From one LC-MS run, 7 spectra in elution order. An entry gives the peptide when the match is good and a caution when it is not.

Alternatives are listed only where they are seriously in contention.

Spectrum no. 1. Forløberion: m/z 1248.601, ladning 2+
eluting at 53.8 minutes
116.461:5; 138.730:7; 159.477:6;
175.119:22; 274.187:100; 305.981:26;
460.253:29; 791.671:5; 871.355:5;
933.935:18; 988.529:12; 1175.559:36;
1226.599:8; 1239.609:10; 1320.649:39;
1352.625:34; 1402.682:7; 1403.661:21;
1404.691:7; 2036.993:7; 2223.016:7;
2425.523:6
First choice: TVIVTDEYAGRDGGSQSLADADVR isolated at M+1 0.60
Peak assignments: y1 = 175.119; y2 = 274.187; y4 = 460.253; y18^2+ = 933.935; y12 = 1175.559; b12 = 1320.649

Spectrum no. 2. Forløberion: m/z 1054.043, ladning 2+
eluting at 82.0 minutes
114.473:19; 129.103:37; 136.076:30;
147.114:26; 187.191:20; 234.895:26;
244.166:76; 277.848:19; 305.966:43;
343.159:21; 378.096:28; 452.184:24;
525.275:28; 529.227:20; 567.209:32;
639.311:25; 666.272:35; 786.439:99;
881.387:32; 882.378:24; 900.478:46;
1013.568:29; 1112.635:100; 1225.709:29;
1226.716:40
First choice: LYM[Oxidation]DDNLIVINPGSTSIPK isolated at M+1 0.90
Cleavages seen: 7 of 18 | Protein's organism: Clostridioides difficile | Residues the ladder does not order: L1-L7, P12-I17
Peak assignments: y1-H2O = 129.103; Imm-Y = 136.076; y1 = 147.114; y2 = 244.166; int(M[Oxidation]DD) = 378.096; y8 = 786.439; y9 = 900.478; y10 = 1013.568; y11 = 1112.635; y12 = 1225.709; y12 M+1 = 1226.716

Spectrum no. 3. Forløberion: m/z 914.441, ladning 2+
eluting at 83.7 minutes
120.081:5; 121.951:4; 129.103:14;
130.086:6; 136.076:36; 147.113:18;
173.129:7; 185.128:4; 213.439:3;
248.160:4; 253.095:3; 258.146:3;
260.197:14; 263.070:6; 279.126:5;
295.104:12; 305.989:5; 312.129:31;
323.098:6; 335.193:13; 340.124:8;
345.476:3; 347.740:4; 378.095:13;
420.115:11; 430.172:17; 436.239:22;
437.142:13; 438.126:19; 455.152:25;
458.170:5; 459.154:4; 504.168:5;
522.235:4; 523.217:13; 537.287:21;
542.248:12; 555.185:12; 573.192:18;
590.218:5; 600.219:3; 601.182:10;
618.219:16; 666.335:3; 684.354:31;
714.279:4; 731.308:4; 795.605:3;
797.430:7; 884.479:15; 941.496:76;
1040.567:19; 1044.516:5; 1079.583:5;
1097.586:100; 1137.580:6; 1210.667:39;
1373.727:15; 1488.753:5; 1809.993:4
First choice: ND[Dehydrated]GADYLGVGSIFTTSTK 0.85
Cleavages seen: 14 of 17 | Protein's organism: Clostridioides difficile | Residues the ladder does not order: N1-A4
Peak assignments: Imm-F = 120.081; y1-H2O = 129.103; y1-NH3 = 130.086; Imm-Y = 136.076; y1 = 147.113; y2 = 248.160; int(GSI) = 258.146; a4 = 312.129; b4-NH3 = 323.098; y3 = 335.193; b4 = 340.124; y4 = 436.239; b5-H2O = 437.142; b5-NH3 = 438.126; b5 = 455.152; y5 = 537.287; a6 = 590.218; b6-NH3 = 601.182; b6 = 618.219; y6-H2O = 666.335; y6 = 684.354; b7-NH3 = 714.279; b7 = 731.308; y7 = 797.430; y8 = 884.479; y9 = 941.496; y10 = 1040.567; y11-H2O = 1079.583; y11 = 1097.586; y12 = 1210.667; y13 = 1373.727; y14 = 1488.753

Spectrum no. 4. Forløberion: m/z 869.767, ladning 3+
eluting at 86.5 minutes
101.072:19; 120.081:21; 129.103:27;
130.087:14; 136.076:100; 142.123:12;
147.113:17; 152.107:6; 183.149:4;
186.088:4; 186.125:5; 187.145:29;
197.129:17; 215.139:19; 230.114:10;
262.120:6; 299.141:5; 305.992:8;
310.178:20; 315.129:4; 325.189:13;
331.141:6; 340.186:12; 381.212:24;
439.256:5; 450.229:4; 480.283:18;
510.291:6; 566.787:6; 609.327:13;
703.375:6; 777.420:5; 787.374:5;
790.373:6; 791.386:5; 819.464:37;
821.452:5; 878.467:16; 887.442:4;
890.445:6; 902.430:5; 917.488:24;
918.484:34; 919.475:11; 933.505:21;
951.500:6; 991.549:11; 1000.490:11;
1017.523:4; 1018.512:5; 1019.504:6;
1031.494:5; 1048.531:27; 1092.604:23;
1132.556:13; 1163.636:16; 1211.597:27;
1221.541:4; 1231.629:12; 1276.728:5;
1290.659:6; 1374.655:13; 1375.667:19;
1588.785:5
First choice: LTQGEFDKVNVYYDNPLEVAYK isolated at M+2 0.99
Cleavages seen: 13 of 21 | Protein's organism: Clostridioides difficile | Residues the ladder does not order: L1-T2, Q3-V9, P16-L17
Peak assignments: Imm-Q = 101.072; Imm-F = 120.081; y1-H2O = 129.103; y1-NH3 = 130.087; Imm-Y = 136.076; y1 = 147.113; int(QG) = 186.088; a2 = 187.145; b2-H2O = 197.129; b2 = 215.139; int(TQ) = 230.114; y2 = 310.178; int(QGE) = 315.129; b3-H2O = 325.189; int(PLE) = 340.186; y3 = 381.212; int(PLEV) = 439.256; y4 = 480.283; int(PLEVA) = 510.291; b10^2+ = 566.787; y5 = 609.327; y7 = 819.464; b8-NH3 = 902.430; y8 = 933.505; b9 = 1018.512; y9-NH3 = 1031.494; y9 = 1048.531; b10 = 1132.556; y10 = 1211.597; b11 = 1231.629; y11 = 1374.655; y11 M+1 = 1375.667

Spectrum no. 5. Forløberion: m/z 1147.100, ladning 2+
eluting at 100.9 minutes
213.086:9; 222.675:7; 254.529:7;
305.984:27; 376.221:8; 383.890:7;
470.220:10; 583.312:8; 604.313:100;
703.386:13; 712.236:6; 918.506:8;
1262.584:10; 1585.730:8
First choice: GIETSILAFVDNDTIVPMASAK isolated at M+1 0.55
Peak assignments: y4 = 376.221; b5-H2O = 470.220; b6-H2O = 583.312; y6 = 604.313; y7 = 703.386

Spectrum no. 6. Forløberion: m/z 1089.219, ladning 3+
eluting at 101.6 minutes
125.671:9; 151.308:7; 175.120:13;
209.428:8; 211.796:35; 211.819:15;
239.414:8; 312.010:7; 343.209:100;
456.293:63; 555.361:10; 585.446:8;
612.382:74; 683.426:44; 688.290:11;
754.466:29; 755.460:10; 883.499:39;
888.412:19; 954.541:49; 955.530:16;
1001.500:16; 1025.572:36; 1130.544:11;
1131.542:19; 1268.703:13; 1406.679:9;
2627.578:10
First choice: QFGKEDSILEFEQSSATVELAAEAAGVIPAR isolated at M+2 0.65 or Q[Deamidated]FGKEDSILEFEQSSATVELAAEAAGVIPAR isolated at M+1 0.25
The 1 Da shift has two readings: isotope or deamidation.
Protein's organism: Clostridioides difficile
Peak assignments for the leading candidate: y1 = 175.120; y3 = 343.209; y4 = 456.293; y5 = 555.361; y6 = 612.382; y7 = 683.426; b6-NH3 = 688.290; y8 = 754.466; y9 = 883.499; b8-NH3 = 888.412; y10 = 954.541; b9-NH3 = 1001.500; y11 = 1025.572; b10-NH3 = 1130.544; b10-NH3 M+1 = 1131.542

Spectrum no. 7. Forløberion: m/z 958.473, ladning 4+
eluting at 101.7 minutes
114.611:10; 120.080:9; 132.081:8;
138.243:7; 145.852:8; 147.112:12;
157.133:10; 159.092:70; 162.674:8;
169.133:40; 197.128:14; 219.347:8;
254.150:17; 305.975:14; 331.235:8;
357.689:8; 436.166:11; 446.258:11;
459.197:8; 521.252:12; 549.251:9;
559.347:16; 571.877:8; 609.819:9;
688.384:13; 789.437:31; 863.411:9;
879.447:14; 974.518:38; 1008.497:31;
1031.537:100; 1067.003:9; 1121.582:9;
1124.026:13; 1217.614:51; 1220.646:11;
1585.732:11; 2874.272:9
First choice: AIGC[Carbamidomethyl]FPVYC[Carbamidomethyl]PEEIIHAAGM[Oxidation]LPVGIWGGQTELDLAK isolated at M+2 0.90
Cleavages seen: 10 of 34 | Protein's organism: Clostridioides difficile | Residues the ladder does not order: A1-F5, P6-I24, G27-Q28, L33-A34
Peak assignments: Imm-F = 120.080; y1 = 147.112; a2 = 157.133; Imm-W = 159.092; int(PV-CO) = 169.133; int(PV) = 197.128; int(PVG) = 254.150; y3 = 331.235; y4 = 446.258; a5 = 521.252; b5 = 549.251; y5 = 559.347; y6 = 688.384; y7 = 789.437; y9 = 974.518; y10 = 1031.537; y11 = 1217.614

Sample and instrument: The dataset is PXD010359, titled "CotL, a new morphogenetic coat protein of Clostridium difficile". In terms of species, the sample is from Clostridioides difficile 630. Experimental condition: strain: 630; material: spores; extract: total spore proteins, urea 8 M. Cleaved with trypsin. Spectra were acquired by HCD fragmentation; the instrument was Q Exactive HF.